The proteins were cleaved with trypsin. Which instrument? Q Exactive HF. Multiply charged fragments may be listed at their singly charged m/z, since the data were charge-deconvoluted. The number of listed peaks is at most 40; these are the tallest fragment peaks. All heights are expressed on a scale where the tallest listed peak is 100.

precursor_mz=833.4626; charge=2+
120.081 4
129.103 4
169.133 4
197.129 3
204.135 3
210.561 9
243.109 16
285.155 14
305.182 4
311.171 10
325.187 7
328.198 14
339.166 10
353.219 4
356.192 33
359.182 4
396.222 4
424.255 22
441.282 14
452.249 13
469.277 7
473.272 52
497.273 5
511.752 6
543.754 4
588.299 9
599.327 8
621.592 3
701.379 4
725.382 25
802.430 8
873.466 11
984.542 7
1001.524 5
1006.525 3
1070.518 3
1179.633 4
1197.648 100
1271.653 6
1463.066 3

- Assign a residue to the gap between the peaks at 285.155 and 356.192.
  The two peaks differ by 71.037; this matches alanine (A), residue mass 71.037.

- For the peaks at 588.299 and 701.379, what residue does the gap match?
  The interval measures 113.080 and matches leucine or isoleucine (L/I), residue mass 113.084.

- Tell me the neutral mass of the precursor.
  Take the m/z, subtract 1.00728, multiply what remains by 2, and you get 1664.911 Da.

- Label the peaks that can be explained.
  * 129.103 = y1-18
* 169.133 = internal-PV-28
* 197.129 = internal-PV
* 204.135 = y2
* 243.109 = internal-GNA
* 285.155 = b3
* 305.182 = y3
* 325.187 = internal-PVQ
* 328.198 = a4
* 339.166 = b4-17
* 356.192 = b4
* 396.222 = internal-NALP
* 441.282 = a5
* 452.249 = b5-17
* 469.277 = b5
* 473.272 = y5
* 497.273 = internal-PVQAT
* 588.299 = y6
* 599.327 = y12^2+
* 701.379 = y7
* 802.430 = y8
* 873.466 = y9
* 1001.524 = y10
* 1179.633 = y12-18
* 1197.648 = y12

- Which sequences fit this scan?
  LGNALPVQATLDPATGK, probability 0.99

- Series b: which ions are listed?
  b3, b4 and b5.

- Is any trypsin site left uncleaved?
  Missed cleavages: none.

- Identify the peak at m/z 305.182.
  The peak at m/z 305.182 is y3: the last 3 residues (TGK), charge 1+.

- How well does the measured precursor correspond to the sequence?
  The deviation from the calculated m/z of 833.4621 is +0.5 ppm.